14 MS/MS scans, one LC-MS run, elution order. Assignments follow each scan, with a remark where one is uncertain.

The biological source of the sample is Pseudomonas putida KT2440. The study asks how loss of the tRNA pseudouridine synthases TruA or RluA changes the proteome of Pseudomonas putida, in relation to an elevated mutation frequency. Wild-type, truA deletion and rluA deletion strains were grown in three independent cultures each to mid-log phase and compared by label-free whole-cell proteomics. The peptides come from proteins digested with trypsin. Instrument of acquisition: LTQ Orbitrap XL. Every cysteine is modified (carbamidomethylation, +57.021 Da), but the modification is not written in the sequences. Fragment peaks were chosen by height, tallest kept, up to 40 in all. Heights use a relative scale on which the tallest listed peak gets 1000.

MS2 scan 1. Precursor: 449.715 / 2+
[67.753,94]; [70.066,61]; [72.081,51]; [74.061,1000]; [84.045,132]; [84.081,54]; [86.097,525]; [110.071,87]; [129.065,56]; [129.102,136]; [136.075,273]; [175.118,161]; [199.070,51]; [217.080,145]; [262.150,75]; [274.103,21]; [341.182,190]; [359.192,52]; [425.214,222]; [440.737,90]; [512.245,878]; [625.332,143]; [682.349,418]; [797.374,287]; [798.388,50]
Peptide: TN[Deamidated]GLSYSR - high, 99%
Formula: C37H59N11O15 | Protein: Large ribosomal subunit protein bL20 (rplT, Q88K24) | Residues: 71-78
Assignments:
175.118  y1
262.150  y2
425.214  y3
512.245  y4
625.332  y5
682.349  y6
797.374  y7
217.080  b2
274.103  b3
199.070  b2-H2O
74.061  a1
86.097  immonium L/I
136.075  immonium Y

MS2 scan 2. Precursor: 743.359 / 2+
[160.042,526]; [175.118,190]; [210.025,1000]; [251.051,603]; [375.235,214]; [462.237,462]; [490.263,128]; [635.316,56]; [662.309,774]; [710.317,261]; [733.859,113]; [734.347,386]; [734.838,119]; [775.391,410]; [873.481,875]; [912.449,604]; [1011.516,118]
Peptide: SGANGSVHIGDDSIR isolated at M+1 - high, 99%
Formula: C59H97N21O24 | Protein: Polyhydroxyalkanoic acid system protein (PP_5010, Q88D18) | Residues: 68-82
Assignments:
175.118  y1
375.235  y3
490.263  y4
662.309  y6
775.391  y7
912.449  y8
1011.516  y9
635.316  y12 2+
710.317  b8
733.859  prec-H2O 2+
734.347  prec-NH3 2+

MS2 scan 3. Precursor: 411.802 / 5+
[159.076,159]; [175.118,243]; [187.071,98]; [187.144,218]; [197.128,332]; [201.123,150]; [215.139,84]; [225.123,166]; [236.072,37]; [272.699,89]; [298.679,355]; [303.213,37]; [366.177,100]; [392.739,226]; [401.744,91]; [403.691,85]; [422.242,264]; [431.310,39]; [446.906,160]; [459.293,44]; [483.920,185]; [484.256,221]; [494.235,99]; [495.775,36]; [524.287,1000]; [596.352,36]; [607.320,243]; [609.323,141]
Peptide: ELGDGDEGHNEVEELKKR isolated at M+1 - fairly high, 90%
Formula: C84H136N26O34 | Protein: Lon protease (lon-II, Q88KI8) | Residues: 236-253
Assignments:
175.118  y1
303.213  y2
431.310  y3
272.699  y4 2+
401.744  y6 2+
446.906  y11 3+
392.739  y6-H2O 2+
225.123  b2-H2O
215.139  a2

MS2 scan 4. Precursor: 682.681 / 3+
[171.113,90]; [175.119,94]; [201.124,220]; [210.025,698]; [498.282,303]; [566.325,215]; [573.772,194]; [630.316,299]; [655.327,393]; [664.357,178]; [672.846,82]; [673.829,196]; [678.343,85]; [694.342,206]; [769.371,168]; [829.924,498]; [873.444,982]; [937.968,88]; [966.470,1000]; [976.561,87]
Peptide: LGESGTLQIGVRDEGASAER isolated at M+1 - fairly high, 85%
Formula: C83H141N27O33 | Protein: Zinc metalloprotease (rseP, Q88MH3) | Residues: 174-193
Assignments:
175.119  y1
573.772  y11 2+
630.316  y12 2+
694.342  y13 2+
829.924  y16 2+
873.444  y17 2+
937.968  y18 2+
966.470  y19 2+
171.113  b2
769.371  b8-NH3

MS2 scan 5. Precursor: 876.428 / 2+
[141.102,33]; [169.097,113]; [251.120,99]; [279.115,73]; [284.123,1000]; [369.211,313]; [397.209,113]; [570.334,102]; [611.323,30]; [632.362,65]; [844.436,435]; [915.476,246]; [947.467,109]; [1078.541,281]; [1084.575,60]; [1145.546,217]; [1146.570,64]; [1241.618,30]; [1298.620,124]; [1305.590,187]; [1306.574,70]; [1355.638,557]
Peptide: PADIGGYYAPDAELTAK - high, 99%
Formula: C79H118N18O27 | Protein: Isocitrate dehydrogenase [NADP] (idh, Q88FS1) | Residues: 710-726
Assignments:
632.362  y6
844.436  y8
915.476  y9
1078.541  y10
1241.618  y11
1298.620  y12
1355.638  y13
169.097  b2
284.123  b3
397.209  b4
141.102  a2
369.211  a4

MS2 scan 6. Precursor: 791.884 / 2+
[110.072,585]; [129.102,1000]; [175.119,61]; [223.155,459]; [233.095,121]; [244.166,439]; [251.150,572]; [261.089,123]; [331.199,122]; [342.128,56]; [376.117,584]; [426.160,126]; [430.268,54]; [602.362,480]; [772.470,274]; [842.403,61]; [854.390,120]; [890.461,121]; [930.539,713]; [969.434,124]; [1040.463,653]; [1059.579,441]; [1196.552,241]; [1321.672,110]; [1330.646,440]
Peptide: MEDFEGTGIGLASVR isolated at M+1 - high, 99%
Formula: C67H108N18O24S | Protein: histidine kinase (PP_2356, Q88KD4) | Residues: 709-723
Assignments:
175.119  y1
602.362  y6
772.470  y8
930.539  y10
1059.579  y11
1321.672  y13
261.089  b2
376.117  b3
233.095  a2

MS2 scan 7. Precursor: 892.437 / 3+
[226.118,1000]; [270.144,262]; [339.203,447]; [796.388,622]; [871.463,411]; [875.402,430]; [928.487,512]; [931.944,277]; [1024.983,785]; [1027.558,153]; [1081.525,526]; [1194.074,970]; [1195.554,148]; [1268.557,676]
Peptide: TSVPQIWIGSTHVGGCDDLYALER isolated at M+1 - fairly high, 90%
Formula: C117H180N32O38S | Protein: Glutaredoxin (grxC, Q88CX6) | Residues: 51-74
Assignments:
1268.557  y11
875.402  y16 2+
931.944  y17 2+
1024.983  y18 2+
1081.525  y19 2+
1194.074  y21 2+
796.388  y21 3+
270.144  b3-H2O
226.118  PQ internal
339.203  PQI internal

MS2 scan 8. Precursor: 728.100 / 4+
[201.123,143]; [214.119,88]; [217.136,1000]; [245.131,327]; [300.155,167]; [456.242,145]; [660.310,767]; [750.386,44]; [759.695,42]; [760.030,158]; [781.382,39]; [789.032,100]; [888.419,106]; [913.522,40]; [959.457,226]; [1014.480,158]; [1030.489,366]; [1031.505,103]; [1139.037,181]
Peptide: MLADLSPEAYHEAAQHLAALDPDWSR isolated at M+2 - low, 60%
Assignments:
660.310  y5
888.419  y7
959.457  y8
1030.489  y9
1139.037  y20 2+
759.695  y20 3+
245.131  b2
217.136  a2
201.123  LS internal
300.155  LAD internal
760.030  y20 3+ iso1

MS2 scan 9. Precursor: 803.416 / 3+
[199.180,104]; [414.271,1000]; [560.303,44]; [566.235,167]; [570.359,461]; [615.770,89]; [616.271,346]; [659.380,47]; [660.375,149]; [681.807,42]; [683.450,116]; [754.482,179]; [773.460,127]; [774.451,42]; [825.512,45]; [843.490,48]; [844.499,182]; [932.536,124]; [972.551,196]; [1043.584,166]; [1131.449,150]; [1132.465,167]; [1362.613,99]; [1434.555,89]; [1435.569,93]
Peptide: ETTNNRMELMAAIQGLMSLKR isolated at M+1 - low, 60%
Assignments:
932.536  y8
1362.613  b12
681.807  b12 2+

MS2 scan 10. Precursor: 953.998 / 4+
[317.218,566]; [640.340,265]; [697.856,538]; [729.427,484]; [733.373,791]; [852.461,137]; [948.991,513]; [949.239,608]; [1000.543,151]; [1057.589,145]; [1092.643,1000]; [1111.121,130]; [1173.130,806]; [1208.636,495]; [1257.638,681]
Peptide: LYRHDIMGSIAHATMLAQVGVLSDAERDTIIDGLK isolated at M+3 - low, 60%
Assignments:
317.218  y3
1000.543  y19 2+
1173.130  y22 2+
1208.636  y23 2+
1257.638  b11
697.856  b12 2+
733.373  b13 2+
948.991  prec-NH3 4+
949.239  prec-NH3 4+ iso1

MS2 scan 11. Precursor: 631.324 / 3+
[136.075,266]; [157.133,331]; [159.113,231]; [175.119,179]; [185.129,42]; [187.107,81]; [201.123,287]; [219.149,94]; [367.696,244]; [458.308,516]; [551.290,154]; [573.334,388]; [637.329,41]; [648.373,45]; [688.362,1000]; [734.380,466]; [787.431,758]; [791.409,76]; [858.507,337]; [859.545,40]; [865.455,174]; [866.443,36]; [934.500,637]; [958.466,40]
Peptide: AIGDQLTCVFVDN[Deamidated]GLLR - fairly high, 90%
Formula: C82H134N22O27S | Protein: GMP synthase [glutamine-hydrolyzing] (guaA, Q88P21) | Residues: 250-266
Assignments:
175.119  y1
458.308  y4
573.334  y5
688.362  y6
787.431  y7
934.500  y8
185.129  b2
958.466  b9
157.133  a2

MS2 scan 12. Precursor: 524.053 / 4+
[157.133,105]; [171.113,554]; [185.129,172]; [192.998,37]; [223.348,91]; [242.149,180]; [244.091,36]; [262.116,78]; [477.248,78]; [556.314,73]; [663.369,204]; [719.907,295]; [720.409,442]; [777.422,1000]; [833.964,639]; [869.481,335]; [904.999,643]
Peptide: IGIAALDLLRTELNSLHSR isolated at M+1 - fairly high, 90%
Formula: C91H158N28O28 | Protein: AMP nucleosidase (amn, Q88DP5) | Residues: 458-476
Assignments:
663.369  y11 2+
719.907  y12 2+
777.422  y13 2+
833.964  y14 2+
556.314  y14 3+
869.481  y15 2+
904.999  y16 2+
171.113  b2
157.133  IA-CO internal
185.129  IA internal
242.149  GIA internal
720.409  y12 2+ iso1

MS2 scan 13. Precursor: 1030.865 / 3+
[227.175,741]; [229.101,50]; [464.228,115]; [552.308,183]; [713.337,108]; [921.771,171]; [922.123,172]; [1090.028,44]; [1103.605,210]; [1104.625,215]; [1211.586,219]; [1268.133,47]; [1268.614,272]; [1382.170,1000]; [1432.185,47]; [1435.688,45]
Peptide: ILVPMINEAIFVRQEGLASAEDIDTGMR isolated at M+2 - low, 60%
Assignments:
464.228  y4
1211.586  y22 2+
1268.133  y23 2+
1382.170  y25 2+
227.175  b2
229.101  PM internal

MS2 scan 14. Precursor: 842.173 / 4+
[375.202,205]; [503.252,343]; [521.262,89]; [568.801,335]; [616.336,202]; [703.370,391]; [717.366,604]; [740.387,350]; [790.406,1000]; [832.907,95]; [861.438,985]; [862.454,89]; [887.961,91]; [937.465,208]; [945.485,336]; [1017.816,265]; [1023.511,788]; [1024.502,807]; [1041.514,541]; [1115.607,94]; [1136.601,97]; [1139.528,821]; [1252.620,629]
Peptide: QLLQADAVDSIVLSTNDESILDYASSLQNNK isolated at M+1 - medium, 80%; else QLLQADAVDSIVLSTN[Deamidated]DESILDYASSLQNNK - very low, 10%
A deamidated peptide is hard to tell from a heavier isotope of the unmodified one.
Protein: Acylneuraminate cytidylyltransferase (PP_1790, Q88LY6) | Residues: 41-71
Assignments for the leading candidate:
375.202  y3
503.252  y4
616.336  y5
703.370  y6
790.406  y7
861.438  y8
1024.502  y9
1139.528  y10
1252.620  y11
740.387  b7
1041.514  b10
937.465  b9-NH3
1023.511  b10-H2O
1136.601  b11-H2O